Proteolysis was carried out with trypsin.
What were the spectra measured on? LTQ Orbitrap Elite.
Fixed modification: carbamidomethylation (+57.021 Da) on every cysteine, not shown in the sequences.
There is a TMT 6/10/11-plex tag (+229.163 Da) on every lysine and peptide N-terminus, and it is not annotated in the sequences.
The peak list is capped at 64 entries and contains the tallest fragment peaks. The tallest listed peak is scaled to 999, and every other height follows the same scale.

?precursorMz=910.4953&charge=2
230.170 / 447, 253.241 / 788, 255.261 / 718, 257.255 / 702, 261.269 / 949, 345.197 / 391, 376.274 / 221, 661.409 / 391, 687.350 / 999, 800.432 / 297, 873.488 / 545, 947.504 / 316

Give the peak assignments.
376.274 = y1, 661.409 = y4, 873.488 = y6, 345.197 = b1, 687.350 = b5, 800.432 = b6, 947.504 = b7, 230.170 = intact tag

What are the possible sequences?
DVAGDIFPDGEVK
Confidence: 99%
Other possibilities: n/a

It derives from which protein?
Glucose-6-phosphate 1-dehydrogenase (MGAL_10B052569, A0A8B6F4F8), residues 407 to 419.

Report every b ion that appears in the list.
b1, b5, b6 and b7.

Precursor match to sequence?
Calculated m/z 910.4957 implies an error of -0.5 ppm.

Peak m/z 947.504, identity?
The identity of the m/z 947.504 peak is b7: the first 7 residues (DVAGDIF), charge 1+.